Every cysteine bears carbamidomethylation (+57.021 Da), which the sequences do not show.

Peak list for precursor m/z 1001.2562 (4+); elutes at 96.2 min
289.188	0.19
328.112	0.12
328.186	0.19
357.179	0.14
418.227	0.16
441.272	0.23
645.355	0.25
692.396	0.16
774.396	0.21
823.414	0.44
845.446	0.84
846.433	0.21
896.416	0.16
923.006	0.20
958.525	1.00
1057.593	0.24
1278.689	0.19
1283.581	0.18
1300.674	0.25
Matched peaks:
ion	m/z
y3	289.188
y4	418.227
y6	645.355
y7	774.396
y8	845.446
y9	958.525
y10	1057.593
y12	1300.674
b9	896.416
b12	1283.581
int(INE)	357.179
Sequence: NLPGGQQNSSWNFSEDTVVSILNTINEVIAENLEAAK
Estimated confidence: 0.90
Theoretical neutral mass: 4000.9654 Da
Error: +7.6 ppm
Backbone bonds with an ion: 10 of 36
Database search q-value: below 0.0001

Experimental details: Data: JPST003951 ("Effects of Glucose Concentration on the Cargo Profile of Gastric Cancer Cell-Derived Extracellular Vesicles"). Organism(s): Mus musculus. Sample details: strain: GAN-KP gastric cancer cells; material: extracellular vesicles from conditioned medium. Protease used: trypsin. Instrument for these spectra: Q Exactive.